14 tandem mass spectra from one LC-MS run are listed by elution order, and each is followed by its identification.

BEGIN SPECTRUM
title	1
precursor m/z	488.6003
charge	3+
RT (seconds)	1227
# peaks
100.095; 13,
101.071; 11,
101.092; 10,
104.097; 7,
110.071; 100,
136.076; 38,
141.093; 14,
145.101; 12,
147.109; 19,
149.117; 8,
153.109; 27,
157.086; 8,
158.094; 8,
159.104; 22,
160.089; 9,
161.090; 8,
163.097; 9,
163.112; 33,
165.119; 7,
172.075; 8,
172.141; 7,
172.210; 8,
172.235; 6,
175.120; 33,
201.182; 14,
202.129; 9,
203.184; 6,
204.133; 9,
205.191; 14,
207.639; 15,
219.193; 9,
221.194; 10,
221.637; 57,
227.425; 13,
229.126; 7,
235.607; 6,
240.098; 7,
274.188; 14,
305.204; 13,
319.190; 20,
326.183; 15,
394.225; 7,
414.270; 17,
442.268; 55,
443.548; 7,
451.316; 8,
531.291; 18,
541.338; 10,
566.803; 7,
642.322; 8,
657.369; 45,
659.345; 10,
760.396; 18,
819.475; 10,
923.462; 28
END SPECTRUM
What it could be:
- (+304.21)-HVYTQQEVR	confident, 99%
Measured neutral mass: 1462.779 Da
Labelled peaks: imm Q at 101.071; imm H at 110.071; imm Y at 136.076; y1-NH3 at 158.094; y1 at 175.120; b1++ at 221.637; y2 at 274.188; b4-H2O++ at 394.225; a1 at 414.270; b1 at 442.268; y4 at 531.291; b2 at 541.338; y5-NH3 at 642.322; y5 at 659.345; y6 at 760.396; y7 at 923.462

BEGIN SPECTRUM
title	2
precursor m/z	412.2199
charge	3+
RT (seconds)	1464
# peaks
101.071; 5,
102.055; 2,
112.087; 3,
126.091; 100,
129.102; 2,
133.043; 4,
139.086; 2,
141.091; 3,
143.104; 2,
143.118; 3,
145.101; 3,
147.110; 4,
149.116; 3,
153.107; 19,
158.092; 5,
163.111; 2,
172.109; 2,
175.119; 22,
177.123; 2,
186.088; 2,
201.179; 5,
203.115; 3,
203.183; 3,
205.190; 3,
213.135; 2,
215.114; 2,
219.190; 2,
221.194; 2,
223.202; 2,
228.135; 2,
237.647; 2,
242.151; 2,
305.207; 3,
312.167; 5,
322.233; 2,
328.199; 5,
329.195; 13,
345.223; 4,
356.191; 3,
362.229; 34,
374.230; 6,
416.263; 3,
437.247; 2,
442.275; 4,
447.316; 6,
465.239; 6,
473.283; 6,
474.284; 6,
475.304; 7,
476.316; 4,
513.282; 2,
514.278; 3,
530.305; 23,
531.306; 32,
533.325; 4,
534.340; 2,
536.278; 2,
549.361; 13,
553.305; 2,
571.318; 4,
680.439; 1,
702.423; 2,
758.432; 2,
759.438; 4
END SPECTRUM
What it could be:
- (+304.21)-C(+57.02)AQELPGR	confident, 99%
Measured neutral mass: 1233.638 Da
Labelled peaks: imm Q at 101.071; imm E at 102.055; imm R-NH3 at 112.087; imm C(cam) at 133.043; y1-NH3 at 158.092; y1 at 175.119; y2-NH3 at 215.114; y3-NH3 at 312.167; y3 at 329.195; a1 at 437.247; y4 at 442.275; b1 at 465.239; b2 at 536.278; y5-H2O at 553.305; y5 at 571.318
Looks chimeric with: (+304.21)-GLRAGGALGR (3+, m/z 411.25): y3 at 345.223; y4 at 416.263; y5 at 473.283; y6 at 530.305

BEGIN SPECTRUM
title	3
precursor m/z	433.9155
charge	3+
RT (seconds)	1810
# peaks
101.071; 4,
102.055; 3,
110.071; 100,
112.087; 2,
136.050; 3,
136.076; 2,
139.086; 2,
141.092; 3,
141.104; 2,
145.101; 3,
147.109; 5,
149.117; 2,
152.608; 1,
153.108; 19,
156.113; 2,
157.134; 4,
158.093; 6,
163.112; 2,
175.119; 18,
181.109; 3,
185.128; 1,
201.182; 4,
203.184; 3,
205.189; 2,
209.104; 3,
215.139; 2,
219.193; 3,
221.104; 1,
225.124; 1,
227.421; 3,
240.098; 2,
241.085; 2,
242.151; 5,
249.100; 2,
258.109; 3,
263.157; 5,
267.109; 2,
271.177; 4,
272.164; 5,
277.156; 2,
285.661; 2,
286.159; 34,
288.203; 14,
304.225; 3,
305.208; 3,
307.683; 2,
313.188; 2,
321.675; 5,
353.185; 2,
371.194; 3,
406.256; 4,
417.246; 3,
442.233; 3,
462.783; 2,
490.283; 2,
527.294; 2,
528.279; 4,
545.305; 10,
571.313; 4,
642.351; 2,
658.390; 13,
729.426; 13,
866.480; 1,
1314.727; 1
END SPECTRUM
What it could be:
- (+304.21)-EHALQELR	confident, 99%
From protein: Heat shock protein family A (Hsp70) member 12B (HSPA12B, A0A8C2QV35)
Species: Capra hircus
Measured neutral mass: 1298.725 Da
Labelled peaks: imm Q at 101.071; imm E at 102.055; imm H at 110.071; imm R-NH3 at 112.087; internal AL-CO at 157.134; y1-NH3 at 158.093; y1 at 175.119; internal HA-CO at 181.109; internal AL at 185.128; internal HA at 209.104; internal QE-H2O at 240.098; internal LQ at 242.151; internal QE at 258.109; y2-NH3 at 271.177; b2-H2O++ at 277.156; b2++ at 286.159; y2 at 288.203; internal ALQ at 313.188; b3++ at 321.675; internal LQE-H2O at 353.185; internal LQE at 371.194; a1 at 406.256; y3 at 417.246; internal ALQE at 442.233; y4-H2O at 527.294; y4-NH3 at 528.279; y4 at 545.305; b2 at 571.313; b3 at 642.351; y5 at 658.390; y6 at 729.426; y7 at 866.480

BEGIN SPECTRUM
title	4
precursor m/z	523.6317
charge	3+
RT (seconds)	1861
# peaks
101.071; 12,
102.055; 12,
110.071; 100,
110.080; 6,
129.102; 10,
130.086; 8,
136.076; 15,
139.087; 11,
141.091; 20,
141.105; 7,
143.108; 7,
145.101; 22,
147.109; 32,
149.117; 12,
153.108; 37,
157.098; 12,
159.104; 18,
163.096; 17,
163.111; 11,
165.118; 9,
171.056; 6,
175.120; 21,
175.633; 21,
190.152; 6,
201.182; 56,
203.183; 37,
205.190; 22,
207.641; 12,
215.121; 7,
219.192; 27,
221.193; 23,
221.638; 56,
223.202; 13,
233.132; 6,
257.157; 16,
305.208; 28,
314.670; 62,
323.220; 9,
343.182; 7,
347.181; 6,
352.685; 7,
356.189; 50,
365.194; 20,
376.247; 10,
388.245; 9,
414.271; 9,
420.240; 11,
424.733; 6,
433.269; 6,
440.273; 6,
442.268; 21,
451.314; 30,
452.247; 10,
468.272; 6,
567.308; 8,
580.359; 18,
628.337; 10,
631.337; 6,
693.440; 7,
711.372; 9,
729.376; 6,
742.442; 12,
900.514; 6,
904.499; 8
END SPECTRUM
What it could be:
- (+304.21)-HADTFLEK(+304.21)	confident, 99%
Measured neutral mass: 1567.873 Da
Labelled peaks: imm E at 102.055; imm H at 110.071; b1++ at 221.638; b2++ at 257.157; whole tag at 305.208; b3++ at 314.670; b4-H2O++ at 356.189; b4++ at 365.194; a1 at 414.271; b1 at 442.268; y1 at 451.314; y2 at 580.359; b3 at 628.337; y3 at 693.440; b4-H2O at 711.372; b4 at 729.376

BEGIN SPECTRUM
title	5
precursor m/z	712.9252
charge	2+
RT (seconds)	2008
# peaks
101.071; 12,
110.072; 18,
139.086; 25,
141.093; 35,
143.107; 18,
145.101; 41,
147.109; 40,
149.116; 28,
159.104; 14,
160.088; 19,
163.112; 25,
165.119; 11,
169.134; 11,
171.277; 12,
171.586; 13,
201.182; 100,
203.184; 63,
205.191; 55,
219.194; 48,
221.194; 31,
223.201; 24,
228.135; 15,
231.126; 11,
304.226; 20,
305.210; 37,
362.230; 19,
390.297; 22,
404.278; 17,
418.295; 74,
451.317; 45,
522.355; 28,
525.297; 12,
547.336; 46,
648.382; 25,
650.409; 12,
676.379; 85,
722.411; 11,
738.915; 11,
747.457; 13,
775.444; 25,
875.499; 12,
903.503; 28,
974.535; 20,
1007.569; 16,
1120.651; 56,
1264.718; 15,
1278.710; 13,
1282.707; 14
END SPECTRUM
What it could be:
- (+304.21)-LEEVQAK(+304.21)	confident, 98%
Measured neutral mass: 1423.836 Da
Labelled peaks: imm Q at 101.071; whole tag at 305.210; a1 at 390.297; b1 at 418.295; y1 at 451.317; y2 at 522.355; b2 at 547.336; a3 at 648.382; y3 at 650.409; b3 at 676.379; b4 at 775.444; b5 at 903.503; b6 at 974.535; y6 at 1007.569

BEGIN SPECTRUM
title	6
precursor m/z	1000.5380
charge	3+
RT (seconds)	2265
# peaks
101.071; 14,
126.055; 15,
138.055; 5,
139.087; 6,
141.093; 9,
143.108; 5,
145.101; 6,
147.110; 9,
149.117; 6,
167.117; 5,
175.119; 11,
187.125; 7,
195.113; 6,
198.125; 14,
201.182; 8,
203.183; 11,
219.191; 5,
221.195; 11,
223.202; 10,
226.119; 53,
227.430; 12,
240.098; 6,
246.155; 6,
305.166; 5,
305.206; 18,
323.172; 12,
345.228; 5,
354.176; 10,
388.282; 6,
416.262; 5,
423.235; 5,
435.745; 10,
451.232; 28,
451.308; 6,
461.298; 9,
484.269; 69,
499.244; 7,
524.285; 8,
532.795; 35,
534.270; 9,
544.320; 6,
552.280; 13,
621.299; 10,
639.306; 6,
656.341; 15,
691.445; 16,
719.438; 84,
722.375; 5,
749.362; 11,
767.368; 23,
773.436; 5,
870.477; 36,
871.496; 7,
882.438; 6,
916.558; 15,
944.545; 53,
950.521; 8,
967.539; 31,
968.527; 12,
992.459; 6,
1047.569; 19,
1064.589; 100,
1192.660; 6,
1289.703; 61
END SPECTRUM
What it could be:
- (+42.01)-MLK(+304.21)PQPPQQTSQPQPPPTQQAVAR	confident, 99%
Measured neutral mass: 2998.592 Da
Labelled peaks: imm Q at 101.071; internal PP-CO at 167.117; y1 at 175.119; internal PP at 195.113; internal PQ-CO at 198.125; internal PQ at 226.119; y2 at 246.155; internal PQP at 323.172; y3 at 345.228; internal PQQ at 354.176; y4 at 416.262; y8++ at 435.745; internal QPPQ at 451.232; y9++ at 484.269; y10-NH3++ at 524.285; y10++ at 532.795; y5 at 544.320; internal PPQQT at 552.280; internal PPQQTS at 639.306; a3 at 691.445; b3 at 719.438; y7 at 773.436; y8 at 870.477; a5 at 916.558; b5 at 944.545; y9-NH3 at 950.521; y9 at 967.539; b14++ at 968.527; y10-NH3 at 1047.569; y10 at 1064.589; y11 at 1192.660; y12 at 1289.703

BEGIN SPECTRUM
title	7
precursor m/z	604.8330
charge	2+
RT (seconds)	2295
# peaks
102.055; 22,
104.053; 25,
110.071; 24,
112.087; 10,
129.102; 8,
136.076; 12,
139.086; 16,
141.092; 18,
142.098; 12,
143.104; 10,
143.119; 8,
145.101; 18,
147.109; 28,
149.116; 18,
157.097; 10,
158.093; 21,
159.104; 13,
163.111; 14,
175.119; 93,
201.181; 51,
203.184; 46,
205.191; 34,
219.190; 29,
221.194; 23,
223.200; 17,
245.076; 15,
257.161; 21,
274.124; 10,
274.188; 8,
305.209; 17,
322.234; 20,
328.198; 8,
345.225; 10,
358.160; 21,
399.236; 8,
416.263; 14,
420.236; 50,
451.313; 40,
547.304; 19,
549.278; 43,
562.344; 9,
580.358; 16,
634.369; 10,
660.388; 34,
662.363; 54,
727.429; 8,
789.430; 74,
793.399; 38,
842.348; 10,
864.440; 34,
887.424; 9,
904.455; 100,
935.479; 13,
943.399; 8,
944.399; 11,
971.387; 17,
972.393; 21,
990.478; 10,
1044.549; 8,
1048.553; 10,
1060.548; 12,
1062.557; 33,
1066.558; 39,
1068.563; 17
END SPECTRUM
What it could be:
- (+304.21)-DELMAAVR	confident, 99%
From protein: 26S proteasome non-ATPase regulatory subunit 6 (PSMD6, A0A8C2XSX9)
Species: Capra hircus
Measured neutral mass: 1207.651 Da
Labelled peaks: imm E at 102.055; imm M at 104.053; imm R-NH3 at 112.087; y1-NH3 at 158.093; y1 at 175.119; y2-NH3 at 257.161; internal MAA at 274.124; y2 at 274.188; y3-NH3 at 328.198; y3 at 345.225; y4-NH3 at 399.236; y4 at 416.263; b1 at 420.236; y5 at 547.304; b2 at 549.278; a3 at 634.369; y6 at 660.388; b3 at 662.363; y7 at 789.430; b4 at 793.399; b5 at 864.440; b6 at 935.479

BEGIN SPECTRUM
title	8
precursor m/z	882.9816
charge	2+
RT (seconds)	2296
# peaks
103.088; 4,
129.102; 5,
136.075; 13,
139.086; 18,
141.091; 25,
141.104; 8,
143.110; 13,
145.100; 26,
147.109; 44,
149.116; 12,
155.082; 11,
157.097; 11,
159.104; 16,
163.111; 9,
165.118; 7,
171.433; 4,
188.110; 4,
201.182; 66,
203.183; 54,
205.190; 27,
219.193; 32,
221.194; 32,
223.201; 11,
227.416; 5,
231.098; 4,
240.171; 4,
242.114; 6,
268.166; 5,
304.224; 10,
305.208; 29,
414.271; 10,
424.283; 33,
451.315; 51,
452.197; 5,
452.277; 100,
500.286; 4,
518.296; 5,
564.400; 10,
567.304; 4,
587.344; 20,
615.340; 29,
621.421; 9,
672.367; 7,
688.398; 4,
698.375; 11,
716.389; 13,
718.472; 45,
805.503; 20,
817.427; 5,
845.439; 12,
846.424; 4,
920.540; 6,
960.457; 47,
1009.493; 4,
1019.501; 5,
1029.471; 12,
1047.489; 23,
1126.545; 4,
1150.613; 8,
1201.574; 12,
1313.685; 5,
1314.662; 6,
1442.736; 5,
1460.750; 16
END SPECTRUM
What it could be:
- (+304.21)-FYTEDSPGLK(+304.21)	confident, 99%
Measured neutral mass: 1763.949 Da
Labelled peaks: imm Y at 136.075; internal PG at 155.082; internal TE at 231.098; internal SPG at 242.114; internal PGL at 268.166; whole tag at 305.208; a1 at 424.283; y1 at 451.315; b1 at 452.277; y2 at 564.400; y8-NH3++ at 567.304; a2 at 587.344; b2 at 615.340; y3 at 621.421; a3 at 688.398; b3-H2O at 698.375; b3 at 716.389; y4 at 718.472; y5 at 805.503; b4 at 845.439; y6 at 920.540; b5 at 960.457; b6-H2O at 1029.471; b6 at 1047.489; b7-H2O at 1126.545; y8 at 1150.613; b8 at 1201.574; y9 at 1313.685; b9 at 1314.662

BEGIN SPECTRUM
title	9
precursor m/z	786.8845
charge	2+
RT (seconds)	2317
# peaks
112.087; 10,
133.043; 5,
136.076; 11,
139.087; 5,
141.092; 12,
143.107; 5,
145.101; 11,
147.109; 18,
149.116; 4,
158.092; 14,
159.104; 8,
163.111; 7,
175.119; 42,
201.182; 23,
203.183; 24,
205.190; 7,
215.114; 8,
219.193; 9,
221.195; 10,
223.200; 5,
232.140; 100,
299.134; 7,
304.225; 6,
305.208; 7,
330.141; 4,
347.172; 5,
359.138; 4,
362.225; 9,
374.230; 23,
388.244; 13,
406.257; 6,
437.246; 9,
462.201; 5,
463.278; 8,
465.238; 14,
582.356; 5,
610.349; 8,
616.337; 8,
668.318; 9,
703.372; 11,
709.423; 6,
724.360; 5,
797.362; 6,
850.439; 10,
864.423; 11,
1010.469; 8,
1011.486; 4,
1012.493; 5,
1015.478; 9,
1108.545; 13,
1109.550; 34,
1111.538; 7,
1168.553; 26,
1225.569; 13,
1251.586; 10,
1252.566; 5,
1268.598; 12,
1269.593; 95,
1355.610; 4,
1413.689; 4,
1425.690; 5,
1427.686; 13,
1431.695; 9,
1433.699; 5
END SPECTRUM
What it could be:
- (+304.21)-C(+57.02)PTLEQYAMR	fairly confident, 90%
From protein: T-complex protein 1 subunit epsilon (CCT5, A0A452F3U3)
Species: Capra hircus
Measured neutral mass: 1571.754 Da
Labelled peaks: imm R-NH3 at 112.087; imm C(cam) at 133.043; imm Y at 136.076; y1-NH3 at 158.092; y1 at 175.119; a1 at 437.246; b1 at 465.238; y5 at 668.318; y6 at 797.362; y8 at 1011.486; y8 iso1 at 1012.493; y9 at 1108.545

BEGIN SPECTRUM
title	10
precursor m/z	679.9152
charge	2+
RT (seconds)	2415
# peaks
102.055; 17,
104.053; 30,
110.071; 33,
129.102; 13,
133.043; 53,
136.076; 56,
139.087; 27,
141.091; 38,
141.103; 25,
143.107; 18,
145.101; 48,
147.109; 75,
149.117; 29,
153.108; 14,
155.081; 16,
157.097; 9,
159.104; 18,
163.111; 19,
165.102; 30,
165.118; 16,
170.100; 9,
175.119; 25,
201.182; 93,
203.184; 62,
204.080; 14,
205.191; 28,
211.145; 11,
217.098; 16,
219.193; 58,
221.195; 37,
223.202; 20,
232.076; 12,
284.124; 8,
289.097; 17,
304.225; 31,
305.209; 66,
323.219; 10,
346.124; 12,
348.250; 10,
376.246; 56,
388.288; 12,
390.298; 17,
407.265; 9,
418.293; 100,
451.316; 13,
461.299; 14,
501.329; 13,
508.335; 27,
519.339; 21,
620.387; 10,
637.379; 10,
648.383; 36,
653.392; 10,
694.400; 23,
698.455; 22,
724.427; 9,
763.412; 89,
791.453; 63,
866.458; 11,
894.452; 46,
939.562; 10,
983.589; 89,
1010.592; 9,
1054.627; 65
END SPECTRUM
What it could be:
- (+304.21)-APSTPLLTVR	fairly confident, 90%
Measured neutral mass: 1357.816 Da
Labelled peaks: y1 at 175.119; a1 at 348.250; b1 at 376.246; y6 at 698.455; y9 at 983.589
Looks chimeric with: (+304.21)-ITENMFC(+57.02)AGYK(+304.21)PGEGK(+304.21) (4+, m/z 679.36): y1 at 451.316; y3 at 637.379; b3 at 648.383; y4 at 694.400; y5 at 791.453

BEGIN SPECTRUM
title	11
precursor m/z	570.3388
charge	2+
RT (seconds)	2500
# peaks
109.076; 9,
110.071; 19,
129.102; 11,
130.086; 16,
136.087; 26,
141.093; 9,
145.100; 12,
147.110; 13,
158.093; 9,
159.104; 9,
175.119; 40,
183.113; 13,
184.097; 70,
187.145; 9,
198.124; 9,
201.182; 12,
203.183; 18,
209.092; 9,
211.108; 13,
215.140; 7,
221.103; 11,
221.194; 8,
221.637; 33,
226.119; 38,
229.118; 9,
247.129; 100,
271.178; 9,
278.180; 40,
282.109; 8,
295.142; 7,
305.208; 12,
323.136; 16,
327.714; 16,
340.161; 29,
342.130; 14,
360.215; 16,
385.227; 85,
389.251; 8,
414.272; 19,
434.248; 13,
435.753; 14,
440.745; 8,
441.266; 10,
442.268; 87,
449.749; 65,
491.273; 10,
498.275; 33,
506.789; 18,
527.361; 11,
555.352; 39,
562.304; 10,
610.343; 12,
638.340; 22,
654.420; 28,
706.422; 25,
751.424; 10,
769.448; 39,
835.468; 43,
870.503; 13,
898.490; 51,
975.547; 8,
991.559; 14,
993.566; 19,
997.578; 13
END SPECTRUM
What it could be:
- (+304.21)-EGFLTIR	fairly confident, 90%
Measured neutral mass: 1138.663 Da
Labelled peaks: y1-NH3 at 158.093; y1 at 175.119; y2-NH3 at 271.178; whole tag at 305.208; y3 at 389.251; b1 at 434.248; b2 at 491.273; a3 at 610.343; b3 at 638.340; y6 at 706.422; b4 at 751.424

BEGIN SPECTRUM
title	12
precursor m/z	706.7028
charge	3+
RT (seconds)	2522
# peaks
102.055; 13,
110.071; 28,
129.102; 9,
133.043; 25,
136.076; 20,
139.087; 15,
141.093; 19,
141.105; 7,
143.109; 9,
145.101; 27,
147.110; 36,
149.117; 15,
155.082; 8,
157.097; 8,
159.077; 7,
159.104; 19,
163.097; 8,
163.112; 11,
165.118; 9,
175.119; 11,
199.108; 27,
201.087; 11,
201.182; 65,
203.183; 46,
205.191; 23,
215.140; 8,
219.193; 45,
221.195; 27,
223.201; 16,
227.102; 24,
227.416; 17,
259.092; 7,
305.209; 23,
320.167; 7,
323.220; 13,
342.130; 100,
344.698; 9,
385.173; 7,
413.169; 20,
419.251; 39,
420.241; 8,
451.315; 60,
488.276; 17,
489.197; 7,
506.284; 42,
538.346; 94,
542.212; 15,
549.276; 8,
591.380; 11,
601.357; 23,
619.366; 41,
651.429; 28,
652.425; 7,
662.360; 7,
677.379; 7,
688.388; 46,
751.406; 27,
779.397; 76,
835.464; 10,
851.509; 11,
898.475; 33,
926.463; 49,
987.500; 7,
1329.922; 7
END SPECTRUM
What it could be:
- (+304.21)-NSLC(+57.02)FPEDAEISK(+304.21)	confident, 99%
Measured neutral mass: 2117.087 Da
Labelled peaks: imm E at 102.055; imm C(cam) at 133.043; whole tag at 305.209; internal PED at 342.130; b1 at 419.251; y1 at 451.315; b2-H2O at 488.276; internal FPED at 489.197; b2 at 506.284; y2 at 538.346; b3-H2O at 601.357; b3 at 619.366; y3 at 651.429; a4 at 751.406; b4 at 779.397; y5 at 851.509; a5 at 898.475; b5 at 926.463

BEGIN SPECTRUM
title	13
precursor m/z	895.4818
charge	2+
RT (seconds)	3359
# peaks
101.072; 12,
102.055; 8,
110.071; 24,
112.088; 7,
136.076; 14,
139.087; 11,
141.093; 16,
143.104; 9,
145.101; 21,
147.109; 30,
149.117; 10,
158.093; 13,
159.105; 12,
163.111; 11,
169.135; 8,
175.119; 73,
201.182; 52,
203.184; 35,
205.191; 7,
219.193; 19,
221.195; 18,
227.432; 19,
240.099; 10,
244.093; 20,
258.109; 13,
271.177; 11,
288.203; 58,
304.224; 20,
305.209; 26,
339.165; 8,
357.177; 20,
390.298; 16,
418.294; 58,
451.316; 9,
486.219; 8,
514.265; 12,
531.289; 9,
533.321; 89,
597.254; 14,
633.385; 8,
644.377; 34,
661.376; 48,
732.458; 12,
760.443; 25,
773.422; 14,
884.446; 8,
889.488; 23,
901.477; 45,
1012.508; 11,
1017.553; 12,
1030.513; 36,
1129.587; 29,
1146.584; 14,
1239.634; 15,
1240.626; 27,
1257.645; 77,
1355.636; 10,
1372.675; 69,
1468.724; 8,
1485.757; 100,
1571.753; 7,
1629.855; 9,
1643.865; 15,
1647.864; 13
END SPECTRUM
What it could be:
- (+304.21)-LDQVEQELNELR	confident, 99%
Measured neutral mass: 1788.949 Da
Labelled peaks: imm Q at 101.072; imm E at 102.055; imm R-NH3 at 112.088; y1-NH3 at 158.093; y1 at 175.119; internal EQ-H2O at 240.099; internal DQ at 244.093; internal EQ at 258.109; y2-NH3 at 271.177; y2 at 288.203; internal QVE-H2O at 339.165; internal QVE at 357.177; a1 at 390.298; b1 at 418.294; internal VEQE at 486.219; y4-NH3 at 514.265; y4 at 531.289; b2 at 533.321; a3 at 633.385; y5 at 644.377; b3 at 661.376; a4 at 732.458; b4 at 760.443; y6 at 773.422; y7-NH3 at 884.446; b5 at 889.488; y7 at 901.477; y8-H2O at 1012.508; b6 at 1017.553; y8 at 1030.513; y9 at 1129.587; b7 at 1146.584; y10-H2O at 1239.634; y10-NH3 at 1240.626; y10 at 1257.645; y11-NH3 at 1355.636; y11 at 1372.675; b10-NH3 at 1485.757

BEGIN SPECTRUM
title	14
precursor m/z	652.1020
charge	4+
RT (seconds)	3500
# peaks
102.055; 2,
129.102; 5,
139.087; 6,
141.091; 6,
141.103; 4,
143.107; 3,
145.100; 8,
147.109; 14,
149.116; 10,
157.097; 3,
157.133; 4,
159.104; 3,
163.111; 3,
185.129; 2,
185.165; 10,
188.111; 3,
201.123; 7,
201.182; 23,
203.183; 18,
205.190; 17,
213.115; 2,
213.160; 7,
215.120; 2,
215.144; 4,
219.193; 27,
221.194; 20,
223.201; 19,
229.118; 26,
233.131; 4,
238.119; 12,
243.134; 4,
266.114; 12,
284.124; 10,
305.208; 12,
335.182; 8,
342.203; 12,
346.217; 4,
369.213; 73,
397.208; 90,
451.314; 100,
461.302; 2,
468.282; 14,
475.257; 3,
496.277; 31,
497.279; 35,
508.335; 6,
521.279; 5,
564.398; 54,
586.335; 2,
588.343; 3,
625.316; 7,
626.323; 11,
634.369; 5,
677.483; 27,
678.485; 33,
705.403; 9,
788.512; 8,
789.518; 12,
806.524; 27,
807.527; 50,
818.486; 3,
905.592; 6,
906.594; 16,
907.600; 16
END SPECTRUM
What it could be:
- (+304.21)-SELAIESQMQSIFTDIGK(+304.21)	fairly confident, 90%
From protein: Nucleoporin 160 (NUP160, A0A452FJN4)
Species: Capra hircus
Measured neutral mass: 2604.379 Da
Labelled peaks: imm E at 102.055; whole tag at 305.208; y1 at 451.314; y2 at 508.335; b2 at 521.279; b3 at 634.369; b4 at 705.403; b5 at 818.486

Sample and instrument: Origin (species): Capra hircus. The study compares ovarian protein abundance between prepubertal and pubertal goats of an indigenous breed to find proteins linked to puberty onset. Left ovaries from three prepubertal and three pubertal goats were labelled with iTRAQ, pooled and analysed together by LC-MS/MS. Sample conditions: strain: Anhui white goat; material: ovary; itraq mix: prepubertal and pubertal ovaries. Proteins were proteolysed with trypsin. Acquired on Q Exactive HF.